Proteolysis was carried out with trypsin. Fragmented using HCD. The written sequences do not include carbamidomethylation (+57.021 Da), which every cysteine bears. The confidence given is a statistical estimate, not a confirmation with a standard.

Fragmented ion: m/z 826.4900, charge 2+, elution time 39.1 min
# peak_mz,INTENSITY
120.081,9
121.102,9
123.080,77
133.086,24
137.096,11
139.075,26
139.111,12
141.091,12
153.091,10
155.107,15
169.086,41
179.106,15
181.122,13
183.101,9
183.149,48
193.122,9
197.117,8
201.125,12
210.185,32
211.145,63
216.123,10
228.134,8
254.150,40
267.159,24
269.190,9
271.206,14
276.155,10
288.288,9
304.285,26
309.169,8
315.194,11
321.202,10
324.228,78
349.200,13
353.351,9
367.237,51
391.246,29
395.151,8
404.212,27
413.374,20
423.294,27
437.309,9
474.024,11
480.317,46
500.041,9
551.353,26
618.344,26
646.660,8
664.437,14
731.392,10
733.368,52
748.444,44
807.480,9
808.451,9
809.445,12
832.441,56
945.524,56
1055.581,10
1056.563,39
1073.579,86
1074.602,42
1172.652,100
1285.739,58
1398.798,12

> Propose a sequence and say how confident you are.
(+43.01)-LPILVQLVDTLGAEK [confident, 99%]

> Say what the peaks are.
| m/z | ion |
|---|---|
| 276.155 | y2+ |
| 404.212 | y4+ |
| 618.344 | y6+ |
| 733.368 | y7+ |
| 832.441 | y8+ |
| 945.524 | y9+ |
| 1073.579 | y10+ |
| 1172.652 | y11+ |
| 1285.739 | y12+ |
| 748.444 | y14++ |
| 254.150 | b2+ |
| 367.237 | b3+ |
| 480.317 | b4+ |
| 1055.581 | y10-H2O+ |
| 1056.563 | y10-NH3+ |
| 183.149 | internal-PI-CO |
| 211.145 | internal-PI |
| 228.134 | internal-VQ |
| 324.228 | internal-PIL |
| 423.294 | internal-PILV |
| 551.353 | internal-PILVQ |
| 664.437 | internal-PILVQL |

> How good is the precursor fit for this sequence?
The m/z should be 826.4851 in theory, so the error is +5.9 ppm.

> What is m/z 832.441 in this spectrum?
The ion at m/z 832.441 is y8+, corresponding to the last 8 residues (VDTLGAEK), charge 1+.

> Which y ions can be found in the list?
y2, y4, y6, y7, y8, y9, y10, y11, y12 and y14.